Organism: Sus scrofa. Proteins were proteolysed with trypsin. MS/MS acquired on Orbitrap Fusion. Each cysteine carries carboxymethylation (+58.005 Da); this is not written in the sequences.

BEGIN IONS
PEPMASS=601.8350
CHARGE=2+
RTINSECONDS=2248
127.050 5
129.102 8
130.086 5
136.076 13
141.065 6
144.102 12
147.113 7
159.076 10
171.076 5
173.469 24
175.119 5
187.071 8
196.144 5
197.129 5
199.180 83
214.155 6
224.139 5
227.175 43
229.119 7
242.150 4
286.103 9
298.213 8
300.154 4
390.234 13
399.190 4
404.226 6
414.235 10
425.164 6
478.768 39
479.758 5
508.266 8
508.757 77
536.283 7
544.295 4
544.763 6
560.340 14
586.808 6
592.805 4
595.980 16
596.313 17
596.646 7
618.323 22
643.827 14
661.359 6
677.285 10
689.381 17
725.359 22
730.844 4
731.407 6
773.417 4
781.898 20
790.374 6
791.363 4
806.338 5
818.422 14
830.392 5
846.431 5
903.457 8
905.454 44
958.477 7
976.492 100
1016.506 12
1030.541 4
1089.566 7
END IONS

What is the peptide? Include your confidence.
- LLASEEGITAAK 99%

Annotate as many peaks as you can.
y1-H2O at 129.102 | y1-NH3 at 130.086 | int. AS-H2O at 141.065 | y1 at 147.113 | int. AS at 159.076 | int. EG at 187.071 | a2 at 199.180 | b2 at 227.175 | b3 at 298.213 | int. EGI at 300.154 | y4 at 390.234 | y11-H2O^2 at 536.283 | y6 at 560.340 | y7 at 689.381 | y8 at 818.422 | y9 at 905.454 | y10-H2O at 958.477 | y10 at 976.492 | y11 at 1089.566